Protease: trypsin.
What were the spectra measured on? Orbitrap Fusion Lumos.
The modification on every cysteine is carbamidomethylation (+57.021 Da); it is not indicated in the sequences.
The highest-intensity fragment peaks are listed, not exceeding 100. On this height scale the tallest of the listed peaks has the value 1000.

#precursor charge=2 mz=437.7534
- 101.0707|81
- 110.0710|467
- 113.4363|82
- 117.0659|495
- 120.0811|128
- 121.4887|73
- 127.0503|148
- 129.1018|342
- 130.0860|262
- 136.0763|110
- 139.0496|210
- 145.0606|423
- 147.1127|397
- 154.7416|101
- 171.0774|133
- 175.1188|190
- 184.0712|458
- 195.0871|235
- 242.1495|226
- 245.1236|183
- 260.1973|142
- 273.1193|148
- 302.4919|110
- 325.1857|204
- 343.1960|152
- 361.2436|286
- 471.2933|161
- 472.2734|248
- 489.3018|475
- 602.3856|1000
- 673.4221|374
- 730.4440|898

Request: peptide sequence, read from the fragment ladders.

The neutral mass calculated from the precursor m/z 437.7534 and charge 2+ is 873.492 Da.

The y ladder begins at 19.018 (water plus a proton) and is read from the C-terminus:
y1 147.1127: +128.0949 = K
y2 260.1973: +113.0846 = L/I
y3 361.2436: +101.0463 = T
y4 489.3018: +128.0582 = Q
y5 602.3856: +113.0838 = L/I
y6 673.4221: +71.0365 = A
y7 730.4440: +57.0219 = G
MH+ - last y ion: 144.06 = tentatively G + S, order unknown

b series, reading in from the N-terminus, initial value a proton (1.007):
b2 145.0606: +144.0533 = tentatively G + S, order unknown
b 273.1193: +128.0587 = tentatively Q, or A + G, order unknown

These singly charged ions give only part of the sequence: (144.0533 Da)GALQTLK. L is written for L/I.

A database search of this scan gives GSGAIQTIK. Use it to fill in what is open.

GS accounts for the 144.0533 gap (calc. 144.053).
Calculated mass 873.492 Da; observed 873.492 Da.

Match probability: 99%
Peaks accounted for: 101.0707 (imm Q) | 117.0659 (a2) | 127.0503 (b2-18) | 129.1018 (y1-18) | 130.0860 (y1-17) | 145.0606 (b2) | 147.1127 (y1) | 184.0712 (b3-18) | 242.1495 (internal-IQ) | 245.1236 (a4) | 260.1973 (y2) | 273.1193 (b4) | 325.1857 (internal-IQT-18) | 343.1960 (internal-IQT) | 361.2436 (y3) | 471.2933 (y4-18) | 472.2734 (y4-17) | 489.3018 (y4) | 602.3856 (y5) | 673.4221 (y6) | 730.4440 (y7)